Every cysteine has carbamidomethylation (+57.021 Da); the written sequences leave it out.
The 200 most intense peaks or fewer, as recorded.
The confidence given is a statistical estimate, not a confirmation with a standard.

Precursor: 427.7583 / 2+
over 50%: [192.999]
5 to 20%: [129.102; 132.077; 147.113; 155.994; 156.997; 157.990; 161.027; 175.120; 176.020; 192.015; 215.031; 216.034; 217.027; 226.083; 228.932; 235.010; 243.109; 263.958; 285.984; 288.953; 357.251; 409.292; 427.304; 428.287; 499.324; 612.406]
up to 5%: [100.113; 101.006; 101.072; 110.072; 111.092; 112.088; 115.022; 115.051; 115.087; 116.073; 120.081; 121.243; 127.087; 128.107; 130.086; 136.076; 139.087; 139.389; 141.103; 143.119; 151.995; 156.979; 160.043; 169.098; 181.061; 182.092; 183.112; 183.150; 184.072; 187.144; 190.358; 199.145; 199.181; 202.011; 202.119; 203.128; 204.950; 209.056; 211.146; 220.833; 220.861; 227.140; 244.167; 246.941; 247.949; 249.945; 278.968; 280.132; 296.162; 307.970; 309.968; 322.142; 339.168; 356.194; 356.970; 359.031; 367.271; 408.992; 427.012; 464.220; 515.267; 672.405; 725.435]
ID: NQLAAPLK
Confidence: strong, 95%
Competing matches: nothing close
Chemical formula: C38H67N11O11
Calculated monoisotopic mass: 853.5022 Da
Mass error: -0.1 ppm
Explained intensity: 18%
Backbone bonds with an ion: 4 of 7
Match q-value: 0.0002
Observed mass: 853.502 Da
Annotated peaks: 357.25 -> y3; 129.10 -> y1-H2O; 499.32 -> y5; 147.11 -> y1; 243.11 -> b2; 612.41 -> y6; 226.08 -> b2-NH3; 130.09 -> y1-NH3; 356.19 -> b3; 339.17 -> b3-NH3; 101.07 -> Imm-Q

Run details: Enzyme used for proteolysis: trypsin. The instrument in this experiment was Orbitrap Fusion. The software merged each recognised isotope cluster into one peak at charge 1.